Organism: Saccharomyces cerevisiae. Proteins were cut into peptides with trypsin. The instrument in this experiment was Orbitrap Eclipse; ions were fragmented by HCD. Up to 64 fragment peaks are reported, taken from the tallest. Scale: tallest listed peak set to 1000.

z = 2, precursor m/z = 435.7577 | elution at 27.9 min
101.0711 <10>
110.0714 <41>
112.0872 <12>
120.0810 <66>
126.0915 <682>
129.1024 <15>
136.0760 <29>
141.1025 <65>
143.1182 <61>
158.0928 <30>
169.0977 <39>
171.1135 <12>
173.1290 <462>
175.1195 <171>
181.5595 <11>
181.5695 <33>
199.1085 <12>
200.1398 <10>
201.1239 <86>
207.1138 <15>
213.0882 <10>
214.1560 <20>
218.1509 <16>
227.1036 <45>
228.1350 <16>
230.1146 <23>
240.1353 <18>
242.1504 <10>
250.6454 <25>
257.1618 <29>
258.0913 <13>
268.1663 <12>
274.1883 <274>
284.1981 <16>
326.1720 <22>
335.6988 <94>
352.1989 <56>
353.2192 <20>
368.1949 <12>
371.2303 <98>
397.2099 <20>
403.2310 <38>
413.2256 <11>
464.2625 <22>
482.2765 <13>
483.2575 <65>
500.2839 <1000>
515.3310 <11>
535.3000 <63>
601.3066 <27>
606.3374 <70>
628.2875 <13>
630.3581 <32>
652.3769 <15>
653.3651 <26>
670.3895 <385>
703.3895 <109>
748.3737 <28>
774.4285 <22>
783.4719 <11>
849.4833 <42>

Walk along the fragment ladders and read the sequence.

In neutral form, the 2+ precursor at m/z 435.7577 has a mass of 869.501 Da.

y ladder, read from the C-terminal end, beginning with water plus a proton (19.018):
y1 175.1195: +156.1017 = R
y2 274.1883: +99.0688 = V
y3 403.2310: +129.0427 = E
y4 500.2839: +97.0529 = P
y(n) 670.3895: +170.1056 = a gap that may be A + V, or G + L/I (this step gives no order)
y(n) 783.4719: +113.0824 = L/I
From the end of the y ladder to the whole peptide (MH+): 87.04 = S

The b series is read from the N-terminus and starts from a proton (1.007):
b2 201.1239: +200.1166 = a gap that may be L/I + S, or T + V (this step gives no order)
b(n) 371.2303: +170.1064 = a gap that may be A + V, or G + L/I (this step gives no order)

Sequence with mass gaps: SL[170.1064 Da]PEVR. Leu and Ile weigh the same, so both are written L.

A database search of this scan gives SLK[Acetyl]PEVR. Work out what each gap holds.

170.1064: K[Acetyl], 170.106 by calculation
Calculated mass 869.497 Da; observed 869.501 Da.

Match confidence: high
Peak annotations: 112.0872: immonium R-NH3; 126.0915: immonium K(ac)-NH3; 143.1182: immonium K(ac); 158.0928: y1-NH3; 173.1290: a2; 175.1195: y1; 199.1085: internal-PE-CO; 201.1239: b2; 227.1036: internal-PE; 250.6454: y4^2; 257.1618: y2-NH3; 268.1663: internal-K[Acetyl]P; 274.1883: y2; 284.1981: internal-LK[Acetyl]; 326.1720: internal-PEV; 335.6988: y5^2; 353.2192: b3-H2O; 371.2303: b3; 397.2099: internal-K[Acetyl]PE; 403.2310: y3; 482.2765: y4-H2O; 483.2575: y4-NH3; 500.2839: y4; 652.3769: y5-H2O; 653.3651: y5-NH3; 670.3895: y5; 783.4719: y6